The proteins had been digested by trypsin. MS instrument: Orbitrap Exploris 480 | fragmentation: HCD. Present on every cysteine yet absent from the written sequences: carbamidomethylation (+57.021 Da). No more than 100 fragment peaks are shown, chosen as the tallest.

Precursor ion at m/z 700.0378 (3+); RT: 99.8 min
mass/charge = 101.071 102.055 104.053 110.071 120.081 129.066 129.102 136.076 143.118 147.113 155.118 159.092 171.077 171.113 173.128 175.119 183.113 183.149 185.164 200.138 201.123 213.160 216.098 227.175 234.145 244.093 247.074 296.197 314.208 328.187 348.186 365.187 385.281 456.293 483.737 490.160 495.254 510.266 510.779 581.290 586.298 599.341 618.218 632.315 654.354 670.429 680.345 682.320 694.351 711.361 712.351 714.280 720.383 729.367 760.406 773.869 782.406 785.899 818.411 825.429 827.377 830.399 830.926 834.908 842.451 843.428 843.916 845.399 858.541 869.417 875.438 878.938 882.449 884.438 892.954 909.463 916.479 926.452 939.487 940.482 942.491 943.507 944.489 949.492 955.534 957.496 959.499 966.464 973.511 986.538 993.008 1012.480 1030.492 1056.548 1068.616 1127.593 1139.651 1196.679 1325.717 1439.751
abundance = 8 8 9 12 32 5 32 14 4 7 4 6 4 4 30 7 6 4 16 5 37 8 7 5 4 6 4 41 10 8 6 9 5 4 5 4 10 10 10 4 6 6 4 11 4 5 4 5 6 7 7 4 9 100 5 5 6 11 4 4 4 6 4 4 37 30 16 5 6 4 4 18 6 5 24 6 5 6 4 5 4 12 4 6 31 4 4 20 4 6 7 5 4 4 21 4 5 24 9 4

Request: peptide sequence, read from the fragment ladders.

The precursor m/z of 700.0378 at charge 3+ translates to a neutral mass of 2097.092 Da.

y series read C-terminus first; origin at water plus a proton (19.018):
y1 147.113: +128.095 = K
y2 234.145: +87.032 = S
y3 348.186: +114.041 = N
y4 495.254: +147.068 = F
y5 632.315: +137.061 = H
y6 729.367: +97.052 = P
y7 842.451: +113.084 = L/I
y8 955.534: +113.083 = L/I
y9 1068.616: +113.082 = L/I
y10 1139.651: +71.035 = A
y11 1196.679: +57.028 = G
y12 1325.717: +129.038 = E
y13 1439.751: +114.034 = N
Between the last y ion and the whole peptide (MH+): 658.35 = an open gap

b ladder, read from the N-terminal end, beginning with a proton (1.007):
b2 201.123: +200.116 = a mass that would fit L/I + S, or T + V
b3 314.208: +113.085 = L/I
b? 1030.492: +716.284 = an open gap

b 314.208 plus y 1439.751 differs from the neutral mass plus two protons by 345.15 = an open gap

Together the steps give [200.116]L[345.15]NEGALLLPHFNSK, with each open stretch written as its mass. L = Leu or Ile.

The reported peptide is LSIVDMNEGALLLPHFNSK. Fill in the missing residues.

- LS: calculated 200.116, observed 200.116
- VDM: calculated 345.136, observed 345.15
Calculated mass 2097.093 Da; observed 2097.092 Da.

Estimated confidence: 0.99
Explained peaks:
GA-CO internal: 101.07
imm(E): 102.06
imm(M): 104.05
imm(H): 110.07
imm(F): 120.08
GA internal: 129.07
y1-H2O: 129.10
y1: 147.11
a2: 173.13
b2-H2O: 183.11
IV-CO internal: 185.16
b2: 201.12
IV internal: 213.16
NE-CO internal: 216.10
LL internal: 227.18
y2: 234.15
NE internal: 244.09
DM internal: 247.07
b3-H2O: 296.20
b3: 314.21
IVD internal: 328.19
y3: 348.19
y6^2: 365.19
DMNE internal: 490.16
y4: 495.25
y5: 632.32
y12-H2O^2: 654.35
y6-H2O: 711.36
y13^2: 720.38
y6: 729.37
y14^2: 785.90
y7-NH3: 825.43
y15-NH3^2: 834.91
y7: 842.45
y15^2: 843.43
y16-NH3^2: 884.44
y16^2: 892.95
y17-H2O^2: 940.48
y17^2: 949.49
y8: 955.53
y18^2: 993.01
b10-H2O: 1012.48
b10: 1030.49
y9: 1068.62
y10: 1139.65
y11: 1196.68
y12: 1325.72
y13: 1439.75